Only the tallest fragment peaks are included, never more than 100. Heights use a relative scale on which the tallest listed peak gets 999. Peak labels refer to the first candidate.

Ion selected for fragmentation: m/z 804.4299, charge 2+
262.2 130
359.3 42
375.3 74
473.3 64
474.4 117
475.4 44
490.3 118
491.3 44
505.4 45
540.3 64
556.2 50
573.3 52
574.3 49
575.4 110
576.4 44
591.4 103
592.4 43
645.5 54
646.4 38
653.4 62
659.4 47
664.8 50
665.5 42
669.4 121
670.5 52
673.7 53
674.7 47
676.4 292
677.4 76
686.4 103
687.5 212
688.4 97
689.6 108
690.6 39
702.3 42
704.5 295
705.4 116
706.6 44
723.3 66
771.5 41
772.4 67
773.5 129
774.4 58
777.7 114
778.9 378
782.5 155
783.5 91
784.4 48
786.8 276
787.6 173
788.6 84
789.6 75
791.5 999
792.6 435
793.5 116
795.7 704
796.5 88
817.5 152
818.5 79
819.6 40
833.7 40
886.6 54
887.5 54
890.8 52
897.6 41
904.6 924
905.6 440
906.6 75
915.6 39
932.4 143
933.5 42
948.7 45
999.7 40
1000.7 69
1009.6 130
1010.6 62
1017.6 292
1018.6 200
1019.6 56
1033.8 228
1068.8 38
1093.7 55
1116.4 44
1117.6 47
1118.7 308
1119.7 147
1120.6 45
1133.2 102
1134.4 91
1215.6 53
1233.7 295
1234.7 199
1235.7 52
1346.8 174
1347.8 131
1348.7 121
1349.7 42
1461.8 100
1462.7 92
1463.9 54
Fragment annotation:
359.3,y3 +VIK
474.4,y4 +D
575.4,y5 +T
676.4,y6 +T
791.5,y7 +D
904.6,y8 +L
1017.6,y9 +L
1118.7,y10 +T
1233.7,y11 +D
1346.8,y12 +L
262.2,b2 +FN
375.3,b3 +L
490.3,b4 +D
591.4,b5 +T
704.5,b6 +L
817.5,b7 +L
932.4,b8 +D
1348.7,b12
1461.8,b13 +I
659.4,y6-NH3
773.5,y7-H2O
886.6,y8-H2O
1000.7,y9-NH3
1215.6,y11-H2O
473.3,b4-NH3
573.3,b5-H2O
686.4,b6-H2O
687.5,b6-NH3
915.6,b8-NH3
1117.6,b10-NH3
795.7,precursor-H2O++
475.4,y4 M+1
491.3,b4 M+1
576.4,y5 M+1
592.4,b5 M+1
677.4,y6 M+1
688.4,b6-NH3 M+1
705.4,b6 M+1
792.6,y7 M+1
818.5,b7 M+1
905.6,y8 M+1
933.5,b8 M+1
1018.6,y9 M+1
1119.7,y10 M+1
1234.7,y11 M+1
1347.8,y12 M+1
1349.7,b12 M+1
1462.7,b13 M+1
Plausible peptides:
  FNLDTLLDTTDVIK (secure, 99%)
PTMs: none | Chemical formula: C72H118N16O25 | Precursor error: -0.1 ppm | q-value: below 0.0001 | Protein: Prominin-1 (CGI_10026281, K1PJ91) | Protein positions: 549-562 | Order not fixed by the main ion series: F1-N2

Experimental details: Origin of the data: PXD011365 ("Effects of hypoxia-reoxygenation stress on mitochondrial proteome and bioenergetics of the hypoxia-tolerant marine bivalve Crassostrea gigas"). The material is from Magallana gigas. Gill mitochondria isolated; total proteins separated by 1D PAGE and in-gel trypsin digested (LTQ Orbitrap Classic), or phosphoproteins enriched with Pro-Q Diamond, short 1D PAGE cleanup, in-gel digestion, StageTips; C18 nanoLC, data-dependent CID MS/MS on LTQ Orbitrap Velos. Experimental condition: material: gill mitochondria; extract: phosphoprotein-enriched mitochondrial proteins. The enzyme used for digestion was trypsin. Fragment tolerance: 0.5 m/z.